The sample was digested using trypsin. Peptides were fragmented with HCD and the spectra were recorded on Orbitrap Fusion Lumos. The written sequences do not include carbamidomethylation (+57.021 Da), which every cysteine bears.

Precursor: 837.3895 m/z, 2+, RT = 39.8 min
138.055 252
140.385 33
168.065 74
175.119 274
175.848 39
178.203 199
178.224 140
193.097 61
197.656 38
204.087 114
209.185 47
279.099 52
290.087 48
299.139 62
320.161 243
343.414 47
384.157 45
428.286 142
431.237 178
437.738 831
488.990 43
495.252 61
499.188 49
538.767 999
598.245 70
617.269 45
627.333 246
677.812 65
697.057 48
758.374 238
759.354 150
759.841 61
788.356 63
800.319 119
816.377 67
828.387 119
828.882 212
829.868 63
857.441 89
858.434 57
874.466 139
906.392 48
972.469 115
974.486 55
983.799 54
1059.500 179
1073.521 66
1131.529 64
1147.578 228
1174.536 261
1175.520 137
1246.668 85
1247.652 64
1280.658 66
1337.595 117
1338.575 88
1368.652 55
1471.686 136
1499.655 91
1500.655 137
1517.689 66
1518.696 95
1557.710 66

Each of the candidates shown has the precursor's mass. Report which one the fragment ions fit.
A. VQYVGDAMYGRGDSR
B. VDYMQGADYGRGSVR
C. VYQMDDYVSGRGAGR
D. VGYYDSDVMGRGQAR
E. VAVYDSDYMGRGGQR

Best fit: D
Matched b and y ions: 2 for A, 2 for B, 2 for C, 13 for D and 2 for E.

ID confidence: confident, 99%
Annotated peaks: 175.119 y1; 431.237 y4; 874.466 y8; 437.738 y8²⁺; 495.252 y9²⁺; 538.767 y10²⁺; 677.812 y12²⁺; 1517.689 y13; 759.354 y13²⁺; 320.161 b3; 598.245 b5; 800.319 b7; 1499.655 b14; 627.333 y6-NH3; 758.374 y7-NH3; 857.441 y8-NH3; 972.469 y9-NH3; 1059.500 y10-NH3; 1174.536 y11-NH3; 1337.595 y12-NH3; 1500.655 y13-NH3; 828.387 p-H2O²⁺; 828.882 p-NH3²⁺; 279.099 int YD; 384.157 int GYY; 1518.696 y13+i